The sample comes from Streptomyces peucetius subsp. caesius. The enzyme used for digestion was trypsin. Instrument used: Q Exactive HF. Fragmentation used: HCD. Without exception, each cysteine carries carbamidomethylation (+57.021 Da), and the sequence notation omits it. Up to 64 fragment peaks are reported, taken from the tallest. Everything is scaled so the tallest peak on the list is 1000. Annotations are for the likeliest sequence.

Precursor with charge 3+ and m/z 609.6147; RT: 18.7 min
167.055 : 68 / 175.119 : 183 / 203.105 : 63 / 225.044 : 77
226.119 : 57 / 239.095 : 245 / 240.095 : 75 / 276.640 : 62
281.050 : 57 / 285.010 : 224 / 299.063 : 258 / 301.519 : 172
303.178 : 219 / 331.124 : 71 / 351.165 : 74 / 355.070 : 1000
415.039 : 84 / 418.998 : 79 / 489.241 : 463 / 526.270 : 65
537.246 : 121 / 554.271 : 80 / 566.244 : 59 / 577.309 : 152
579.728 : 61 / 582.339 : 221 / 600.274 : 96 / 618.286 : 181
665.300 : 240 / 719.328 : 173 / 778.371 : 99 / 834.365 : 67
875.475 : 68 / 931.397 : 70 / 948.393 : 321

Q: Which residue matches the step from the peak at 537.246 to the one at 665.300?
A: Difference 128.054, in line with glutamine (Q) (residue mass 128.059).

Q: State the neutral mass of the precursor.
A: Taking the proton mass 1.00728 off the m/z and then multiplying by 3 gives 1825.822 Da.

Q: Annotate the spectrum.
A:
ion	m/z
y1	175.119
y2	303.178
y4	489.241
y5	618.286
y6	719.328
y7	834.365
y9	948.393
b5	537.246
b6	665.300
b7	778.371
y5-18	600.274
y6-18^2+	351.165
int. TGGD	331.124

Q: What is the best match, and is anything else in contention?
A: AQEHAQLTGGDTEGEQR
Certainty: 99%

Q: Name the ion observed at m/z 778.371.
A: At m/z 778.371: b7, corresponding to the first 7 residues (AQEHAQL), charge 1+.

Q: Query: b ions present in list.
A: b5, b6 and b7.

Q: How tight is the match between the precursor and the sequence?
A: The calculated m/z equals 609.6136; accordingly, the error equals +1.7 ppm.

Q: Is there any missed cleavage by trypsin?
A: Count: 0.